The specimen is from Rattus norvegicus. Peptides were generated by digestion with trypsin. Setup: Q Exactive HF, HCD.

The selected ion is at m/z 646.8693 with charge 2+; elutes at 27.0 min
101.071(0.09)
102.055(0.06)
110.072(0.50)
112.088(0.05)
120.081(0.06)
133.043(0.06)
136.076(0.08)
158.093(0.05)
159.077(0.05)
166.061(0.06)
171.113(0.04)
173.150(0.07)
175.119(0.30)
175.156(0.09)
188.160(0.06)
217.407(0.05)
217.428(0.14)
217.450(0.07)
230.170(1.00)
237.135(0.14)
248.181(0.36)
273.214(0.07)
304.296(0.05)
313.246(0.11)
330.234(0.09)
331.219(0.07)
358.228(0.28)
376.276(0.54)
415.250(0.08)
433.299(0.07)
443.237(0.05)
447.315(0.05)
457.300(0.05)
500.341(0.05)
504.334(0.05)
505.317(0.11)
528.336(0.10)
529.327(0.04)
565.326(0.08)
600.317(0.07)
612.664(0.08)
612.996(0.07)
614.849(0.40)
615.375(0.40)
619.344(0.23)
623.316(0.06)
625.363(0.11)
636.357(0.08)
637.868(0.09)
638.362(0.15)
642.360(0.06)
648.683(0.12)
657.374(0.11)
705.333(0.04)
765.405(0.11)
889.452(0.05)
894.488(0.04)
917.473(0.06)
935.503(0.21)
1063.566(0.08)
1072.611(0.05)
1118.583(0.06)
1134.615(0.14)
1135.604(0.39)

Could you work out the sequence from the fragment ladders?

Neutral precursor mass: 1291.724 Da, from m/z 646.8693 at charge 2+.

From the C-terminus, the y series, with water plus one proton (19.018) as its origin:
y1 376.276: +357.258 = K(+229.16)
y2 505.317: +129.041 = E
y3 636.357: +131.040 = M
y4 765.405: +129.048 = E
y6 935.503: +170.098 = a mass that would fit A + V, or G + L/I
Beyond the last y ion, up to the whole peptide (MH+): 357.23 = Q with the terminal +229.16

b ions: N-terminus first, starting mass one proton (1.007):
b1 358.228: +357.221 = Q with the terminal +229.16
b2 415.250: +57.022 = G
b3 528.336: +113.086 = L/I
b4 657.374: +129.038 = E
Gap from the last b ion to MH+ - H2O: 617.35 = residues not identified by this step

(tmt)-QGIEMEK(tmt) is the matched peptide, and its calculated mass is 1291.721 Da. Caveat: nothing in these steps tells L from I.

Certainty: 99%
Peak annotations: 101.071 (immonium Q), 102.055 (immonium E), 230.170 (intact tag), 330.234 (a1), 358.228 (b1), 376.276 (y1), 415.250 (b2), 500.341 (a3), 505.317 (y2), 528.336 (b3), 636.357 (y3), 637.868 (prec-H2O²⁺), 638.362 (prec-NH3²⁺), 657.374 (b4), 765.405 (y4), 935.503 (y6)